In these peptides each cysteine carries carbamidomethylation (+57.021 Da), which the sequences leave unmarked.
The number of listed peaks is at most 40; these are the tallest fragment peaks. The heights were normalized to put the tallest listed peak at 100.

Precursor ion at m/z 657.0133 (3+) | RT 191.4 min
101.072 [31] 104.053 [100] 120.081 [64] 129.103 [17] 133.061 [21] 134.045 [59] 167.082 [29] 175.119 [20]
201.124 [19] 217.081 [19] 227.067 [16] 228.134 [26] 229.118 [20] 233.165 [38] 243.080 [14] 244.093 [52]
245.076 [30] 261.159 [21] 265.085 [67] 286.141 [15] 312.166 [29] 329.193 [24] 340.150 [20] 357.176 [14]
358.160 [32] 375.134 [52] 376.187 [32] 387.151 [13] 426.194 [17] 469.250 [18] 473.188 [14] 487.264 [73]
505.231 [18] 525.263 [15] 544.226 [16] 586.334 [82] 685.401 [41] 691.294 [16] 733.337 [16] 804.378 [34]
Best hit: DQLSVLEN[Deamidated]GVDIVVGTPGR, probability 0.90
Mods: deamidation on N8
Theoretical neutral mass: 1968.0164 Da
Precursor error: +0.9 ppm
Intensity explained: 40%
Bonds covered: 7 of 18
Protein: ATP-dependent RNA helicase DDX1 (DDX1, Q92499)
Position in protein: 331-349
Species: Homo sapiens
Measured neutral mass: 1968.018 Da
Order taken from the database: D1-Q2, S4-I12, G15-T16, P17-G18
Assigned peaks: {"y1": 175.119, "y3": 329.193, "y5": 487.264, "y6": 586.334, "y7": 685.401, "b2": 244.093, "b3": 357.176, "y3-NH3": 312.166, "y5-H2O": 469.250, "b2-NH3": 227.067, "b3-NH3": 340.150, "b4-H2O": 426.194, "b5-H2O": 525.263, "internal-LEN[Deamidated]": 358.160, "internal-N[Deamidated]GVD": 387.151, "Imm-Q": 101.072}

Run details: Source organism: Homo sapiens. Experimental condition: strain: primary human umbilical vein endothelial cells (HUVEC); material: cells; extract: nuclear protein fraction; treatment: untreated control; method: Q Exactive, data-dependent label-free. Protein cleavage by trypsin. Dissociation method: HCD.